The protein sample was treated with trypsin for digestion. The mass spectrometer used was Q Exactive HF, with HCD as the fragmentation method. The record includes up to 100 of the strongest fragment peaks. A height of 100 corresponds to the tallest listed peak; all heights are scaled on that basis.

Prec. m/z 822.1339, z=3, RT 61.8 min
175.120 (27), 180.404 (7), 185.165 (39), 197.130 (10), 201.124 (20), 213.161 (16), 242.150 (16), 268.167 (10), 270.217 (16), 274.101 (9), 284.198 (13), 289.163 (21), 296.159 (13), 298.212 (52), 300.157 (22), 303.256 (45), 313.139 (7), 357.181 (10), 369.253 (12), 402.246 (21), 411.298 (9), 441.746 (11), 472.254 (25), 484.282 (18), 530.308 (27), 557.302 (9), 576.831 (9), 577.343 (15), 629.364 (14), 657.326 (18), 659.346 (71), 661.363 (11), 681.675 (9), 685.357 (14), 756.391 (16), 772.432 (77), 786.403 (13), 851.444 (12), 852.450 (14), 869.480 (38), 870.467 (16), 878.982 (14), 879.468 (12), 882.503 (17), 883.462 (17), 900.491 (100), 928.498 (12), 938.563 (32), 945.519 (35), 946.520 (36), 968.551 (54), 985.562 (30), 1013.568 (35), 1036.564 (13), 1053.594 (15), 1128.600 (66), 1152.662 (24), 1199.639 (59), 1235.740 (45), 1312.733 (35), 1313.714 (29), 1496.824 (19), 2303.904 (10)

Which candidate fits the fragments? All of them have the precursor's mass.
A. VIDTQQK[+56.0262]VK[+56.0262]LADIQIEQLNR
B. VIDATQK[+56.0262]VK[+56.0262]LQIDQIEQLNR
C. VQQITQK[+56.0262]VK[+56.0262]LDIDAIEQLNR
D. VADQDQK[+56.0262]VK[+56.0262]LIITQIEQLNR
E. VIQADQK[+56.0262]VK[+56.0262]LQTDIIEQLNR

A, VIDTQQK[+56.0262]VK[+56.0262]LADIQIEQLNR.

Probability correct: 90%
Peaks accounted for:
175.120	y(1)
185.165	a(2)
213.161	b(2)
242.150	internal IQ
270.217	internal K[+56.0262]L-CO
284.198	internal K[+56.0262]V
289.163	y(2)
298.212	internal K[+56.0262]L
300.157	internal LAD
402.246	y(3)
441.746	y(7)-H2O^2
530.308	y(4)
557.302	b(5)
576.831	b(9)^2
659.346	y(5)
685.357	b(6)
772.432	y(6)
852.450	b(7)-NH3
869.480	b(7)
883.462	y(7)-NH3
900.491	y(7)
968.551	b(8)
1013.568	y(8)
1128.600	y(9)
1152.662	b(9)
1199.639	y(10)
1312.733	y(11)
1496.824	y(12)